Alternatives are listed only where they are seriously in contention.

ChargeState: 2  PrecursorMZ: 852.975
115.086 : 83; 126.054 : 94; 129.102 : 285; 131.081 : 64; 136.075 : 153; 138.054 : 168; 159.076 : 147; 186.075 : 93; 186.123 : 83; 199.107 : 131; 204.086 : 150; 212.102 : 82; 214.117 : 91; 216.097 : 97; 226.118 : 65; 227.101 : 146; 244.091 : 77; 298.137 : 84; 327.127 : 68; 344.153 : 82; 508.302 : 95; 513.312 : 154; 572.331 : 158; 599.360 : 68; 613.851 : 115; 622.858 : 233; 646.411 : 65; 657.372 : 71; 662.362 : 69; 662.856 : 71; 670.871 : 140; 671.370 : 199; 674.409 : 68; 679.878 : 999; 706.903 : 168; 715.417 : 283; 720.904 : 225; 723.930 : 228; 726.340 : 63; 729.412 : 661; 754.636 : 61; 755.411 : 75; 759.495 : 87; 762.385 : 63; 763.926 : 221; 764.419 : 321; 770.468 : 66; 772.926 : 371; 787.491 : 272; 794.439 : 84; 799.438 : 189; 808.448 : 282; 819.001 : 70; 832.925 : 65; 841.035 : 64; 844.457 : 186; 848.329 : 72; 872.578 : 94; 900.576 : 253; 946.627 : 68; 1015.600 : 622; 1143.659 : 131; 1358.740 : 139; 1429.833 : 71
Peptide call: KKRNFILDQTNVSAA
How sure: very strong
Competing matches: none close
Modified residues: none
Monoisotopic mass: 1703.9319 Da
Bond coverage: 10 of 14
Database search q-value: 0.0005
Protein match: Heterogeneous nuclear ribonucleoprotein U (HNRNPU, Q00839)
Position in protein: 573-587
Taxon: Homo sapiens
Observed mass: 1703.935 Da
Order taken from the database: K1-F5
Marked peaks:
131.081 int(SA-CO)
159.076 int(SA)
186.123 int(NV-CO)
214.117 int(NV)
216.097 int(TN)
244.091 int(DQ)
344.153 int(QTN)
508.302 b8^2
572.331 b9^2
613.851 b10-H2O^2
622.858 b10^2
646.411 a5
657.372 b5-NH3
670.871 b11-H2O^2
671.370 b11-NH3^2
674.409 b5
679.878 b11^2
720.904 b12-NH3^2
729.412 b12^2
759.495 a6
763.926 b13-H2O^2
764.419 b13-NH3^2
770.468 b6-NH3
772.926 b13^2
787.491 b6
799.438 b14-H2O^2
808.448 b14^2
844.457 prec-NH3^2
872.578 a7
900.576 b7
1015.600 b8
1143.659 b9
1358.740 b11

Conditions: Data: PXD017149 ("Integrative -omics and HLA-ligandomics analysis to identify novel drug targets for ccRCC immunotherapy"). The biological material was derived from Homo sapiens. HLA ligandomics of clear cell renal cell carcinoma tumors, paired non-tumor kidney tissue and benign tissues was used to find tumor-exclusive HLA-presented peptides. These were intersected with ccRCC-enriched pathway genes from transcriptomics to propose immunotherapy targets. Sample conditions: material: tumor tissue; clinical group: clear cell renal cell carcinoma; extract: HLA class II peptides (Tü39 and L243 immunoprecipitation). The peptides were analyzed without enzymatic digestion. Peptides were fragmented with HCD and the spectra were recorded on LTQ Orbitrap.